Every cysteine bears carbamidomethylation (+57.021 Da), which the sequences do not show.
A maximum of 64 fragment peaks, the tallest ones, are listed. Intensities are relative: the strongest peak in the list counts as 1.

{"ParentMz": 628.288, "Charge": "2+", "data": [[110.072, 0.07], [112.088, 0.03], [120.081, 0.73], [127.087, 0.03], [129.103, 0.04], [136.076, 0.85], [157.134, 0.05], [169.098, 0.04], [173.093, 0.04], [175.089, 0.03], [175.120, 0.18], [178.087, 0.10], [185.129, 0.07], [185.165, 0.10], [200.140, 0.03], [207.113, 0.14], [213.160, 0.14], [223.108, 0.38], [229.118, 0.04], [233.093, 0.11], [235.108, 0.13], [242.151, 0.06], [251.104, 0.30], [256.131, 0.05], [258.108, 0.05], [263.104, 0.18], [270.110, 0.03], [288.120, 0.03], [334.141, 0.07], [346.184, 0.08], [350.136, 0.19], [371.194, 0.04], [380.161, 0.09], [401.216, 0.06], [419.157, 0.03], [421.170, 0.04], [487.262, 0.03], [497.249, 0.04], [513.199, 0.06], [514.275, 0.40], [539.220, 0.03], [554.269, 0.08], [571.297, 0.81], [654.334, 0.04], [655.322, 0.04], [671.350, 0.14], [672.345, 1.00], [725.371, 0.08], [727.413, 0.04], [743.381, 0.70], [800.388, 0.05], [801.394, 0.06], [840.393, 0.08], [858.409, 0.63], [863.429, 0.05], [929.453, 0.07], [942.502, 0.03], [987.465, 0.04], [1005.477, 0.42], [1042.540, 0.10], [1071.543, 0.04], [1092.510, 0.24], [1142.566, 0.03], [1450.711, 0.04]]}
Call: YSFDATGPAGNR 99%
Theoretical neutral mass: 1254.5629 Da
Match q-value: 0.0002
Protein match: Endonuclease YhcR (yhcR2, A0ABY3ZAI3)
Location: 517-528
Order not shown by the fragments: P8-A9, G10-N11
Marked peaks:
112.088 → immonium R-NH3
120.081 → immonium F
136.076 → immonium Y
169.098 → int(PA)
173.093 → int(AT)
175.120 → y1
207.113 → int(SF-CO)
223.108 → a2
233.093 → b2-H2O
235.108 → int(SF)
251.104 → b2
256.131 → int(TGP)
263.104 → int(FD)
270.110 → int(DAT-H2O)
288.120 → int(DAT)
334.141 → int(FDA)
346.184 → y3
350.136 → int(SFD)
380.161 → b3-H2O
421.170 → int(SFDA)
497.249 → y5-NH3
513.199 → b4
514.275 → y5
554.269 → y6-NH3
571.297 → y6
654.334 → y7-H2O
655.322 → y7-NH3
672.345 → y7
725.371 → y8-H2O
743.381 → y8
840.393 → y9-H2O
858.409 → y9
987.465 → y10-H2O
1005.477 → y10
1092.510 → y11

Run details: The sample originates from Streptomyces rimosus subsp. rimosus. Experimental condition: material: cells. The protein sample was treated with trypsin for digestion. Mass spectrometer used: Q Exactive HF. Fragment m/z values are singly charged equivalents where a charge could be assigned, and as recorded otherwise.